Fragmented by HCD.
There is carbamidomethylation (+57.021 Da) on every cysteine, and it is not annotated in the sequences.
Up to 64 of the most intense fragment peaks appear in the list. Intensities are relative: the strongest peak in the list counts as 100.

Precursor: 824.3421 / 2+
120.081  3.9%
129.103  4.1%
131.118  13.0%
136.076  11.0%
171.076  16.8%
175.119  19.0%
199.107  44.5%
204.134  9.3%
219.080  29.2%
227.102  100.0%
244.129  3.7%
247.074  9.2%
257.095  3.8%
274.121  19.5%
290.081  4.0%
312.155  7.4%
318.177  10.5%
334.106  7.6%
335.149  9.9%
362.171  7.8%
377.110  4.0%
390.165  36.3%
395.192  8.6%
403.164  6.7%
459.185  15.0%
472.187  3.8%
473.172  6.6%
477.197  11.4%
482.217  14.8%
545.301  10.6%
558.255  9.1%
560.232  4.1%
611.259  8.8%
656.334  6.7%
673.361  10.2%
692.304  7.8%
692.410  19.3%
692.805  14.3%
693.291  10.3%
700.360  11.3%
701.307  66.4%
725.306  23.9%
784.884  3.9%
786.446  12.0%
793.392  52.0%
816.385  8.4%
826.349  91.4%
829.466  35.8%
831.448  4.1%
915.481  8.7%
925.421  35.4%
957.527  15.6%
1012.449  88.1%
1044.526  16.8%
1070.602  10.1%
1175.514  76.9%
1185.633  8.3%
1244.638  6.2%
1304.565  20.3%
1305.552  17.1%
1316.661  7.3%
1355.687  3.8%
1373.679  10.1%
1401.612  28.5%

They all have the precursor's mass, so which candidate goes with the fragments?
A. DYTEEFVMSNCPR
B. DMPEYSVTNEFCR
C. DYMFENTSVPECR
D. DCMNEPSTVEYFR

B

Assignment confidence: near certain, 99%
Matched peaks:
mz,ion
120.081,immonium F
136.076,immonium Y
175.119,y1
199.107,int. PE-CO
219.080,a2
227.102,int. PE
247.074,b2
335.149,y2
390.165,int. PEY
473.172,b4
477.197,int. PEYS
482.217,y3
611.259,y4
692.304,y11-H2O²⁺
701.307,y11²⁺
725.306,y5
826.349,y6
925.421,y7
1012.449,y8
1175.514,y9
1304.565,y10
1401.612,y11